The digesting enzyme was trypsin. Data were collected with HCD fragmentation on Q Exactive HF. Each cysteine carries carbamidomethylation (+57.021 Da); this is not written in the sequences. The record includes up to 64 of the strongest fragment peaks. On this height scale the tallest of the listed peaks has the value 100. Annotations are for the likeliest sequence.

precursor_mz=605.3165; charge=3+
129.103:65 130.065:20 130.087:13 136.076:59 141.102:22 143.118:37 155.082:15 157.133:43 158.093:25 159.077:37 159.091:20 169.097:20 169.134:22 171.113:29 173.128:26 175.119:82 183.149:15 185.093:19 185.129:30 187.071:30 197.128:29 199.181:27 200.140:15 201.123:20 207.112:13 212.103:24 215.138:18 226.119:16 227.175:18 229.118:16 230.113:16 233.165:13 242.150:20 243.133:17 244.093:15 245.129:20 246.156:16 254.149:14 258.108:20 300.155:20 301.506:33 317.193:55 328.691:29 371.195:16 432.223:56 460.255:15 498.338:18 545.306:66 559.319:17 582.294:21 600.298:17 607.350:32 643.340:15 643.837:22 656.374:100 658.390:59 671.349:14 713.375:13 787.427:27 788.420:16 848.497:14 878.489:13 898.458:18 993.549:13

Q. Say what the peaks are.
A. [(175.119, "y1 +R"), (246.156, "y2 +A"), (317.193, "y3 +A"), (432.223, "y4 +D"), (545.306, "y5 +L"), (658.390, "y6 +L"), (787.427, "y7 +E"), (159.077, "b2 +TG"), (230.113, "b3 +A"), (600.298, "b7"), (713.375, "b8 +L"), (158.093, "y1-NH3"), (898.458, "y8-NH3"), (212.103, "b3-H2O"), (582.294, "b7-H2O"), (258.108, "internal AGE"), (300.155, "internal GEL"), (371.195, "internal QEL")]

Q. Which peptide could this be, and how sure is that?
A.
1. TGAAGELLADQELLDAAR (very high)

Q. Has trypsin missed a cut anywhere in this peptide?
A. The peptide contains none.

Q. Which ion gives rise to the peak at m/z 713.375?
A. m/z 713.375 is b8: the first 8 residues (TGAAGELL), charge 1+.